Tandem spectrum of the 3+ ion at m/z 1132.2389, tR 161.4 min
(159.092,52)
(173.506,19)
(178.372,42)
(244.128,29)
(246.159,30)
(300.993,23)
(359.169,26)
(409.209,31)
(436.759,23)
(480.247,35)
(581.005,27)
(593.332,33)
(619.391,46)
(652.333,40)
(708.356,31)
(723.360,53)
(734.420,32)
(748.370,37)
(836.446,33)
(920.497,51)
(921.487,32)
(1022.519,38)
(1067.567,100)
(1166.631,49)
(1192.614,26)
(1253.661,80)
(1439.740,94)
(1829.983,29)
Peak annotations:
imm W	159.092
b2	244.128
y2	246.159
int PGGF	359.169
int PDPV	409.209
int PDPVA	480.247
y5	619.391
b6	652.333
b7	723.360
y6	734.420
b8	836.446
y7	920.497
b10	1022.519
y8	1067.567
y9	1166.631
y10	1253.661
y11	1439.740
Rank 1: [+57.0215]-VSPDPVAIDAPGGFLFEWWSVFWDIFIAR
Posterior probability: 40%

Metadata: organism=Arabidopsis thaliana. Proteolytic enzyme: trypsin.